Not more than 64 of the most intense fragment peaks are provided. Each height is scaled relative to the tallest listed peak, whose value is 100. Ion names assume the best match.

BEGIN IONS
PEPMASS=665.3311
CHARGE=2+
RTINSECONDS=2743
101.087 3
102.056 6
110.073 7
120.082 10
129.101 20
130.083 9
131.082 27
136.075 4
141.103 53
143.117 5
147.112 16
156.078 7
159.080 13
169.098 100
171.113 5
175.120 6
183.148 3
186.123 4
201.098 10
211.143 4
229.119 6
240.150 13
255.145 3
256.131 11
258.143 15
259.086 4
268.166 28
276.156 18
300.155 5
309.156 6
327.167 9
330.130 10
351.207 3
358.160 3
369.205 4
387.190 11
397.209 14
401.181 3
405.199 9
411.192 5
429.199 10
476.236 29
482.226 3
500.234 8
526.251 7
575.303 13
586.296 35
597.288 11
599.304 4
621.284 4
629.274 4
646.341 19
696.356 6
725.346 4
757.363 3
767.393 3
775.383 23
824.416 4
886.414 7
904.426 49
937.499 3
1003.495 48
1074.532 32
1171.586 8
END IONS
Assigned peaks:
mz,ion
147.11,y1+ +K
276.16,y2+ +E
405.20,y3+ +E
476.24,y4+ +A
575.30,y5+ +V
646.34,y6+ +A
775.38,y7+ +E
904.43,y8+ +E
1003.50,y9+ +V
1074.53,y10+ +A
1171.59,y11+ +P
586.30,y11++
256.13,b3+ +SAP
327.17,b4+ +A
129.10,y1-H2O+
258.14,y2-H2O+
387.19,y3-H2O+
886.41,y8-H2O+
309.16,b4-H2O+
131.08,a2+
141.10,internal AP-CO
143.12,internal AV-CO
169.10,internal AP
171.11,internal AV
229.12,internal VE
268.17,internal PAV
300.16,internal AVE
330.13,internal EEA
358.16,internal VEE
397.21,internal PAVE
429.20,internal AVEE
526.25,internal PAVEE
597.29,internal PAVEEA
102.06,Imm-E
Peptide call: SAPAVEEAVAEEK
Confidence in the match: confident
Mods: none | Mass error: +1.3 ppm | Matched intensity: 81% | Bonds covered: 11 of 12 | Precursor neutral mass: 1328.648 Da | Order taken from the database: S1-A2

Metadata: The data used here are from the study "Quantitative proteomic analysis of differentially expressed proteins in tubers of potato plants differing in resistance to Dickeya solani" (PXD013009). Organism of origin: Solanum tuberosum. The study compares tuber proteomes of potato cultivars and diploid Solanum hybrid clones that are highly resistant or susceptible to the soft-rot bacterium Dickeya solani. Tubers were wounded and inoculated with bacteria, mock-inoculated with water, or left intact, and sampled 8 hours later for label-free proteomics. Conditions of this sample: material: tuber tissue. The protein sample was treated with trypsin for digestion. Recorded on Q Exactive.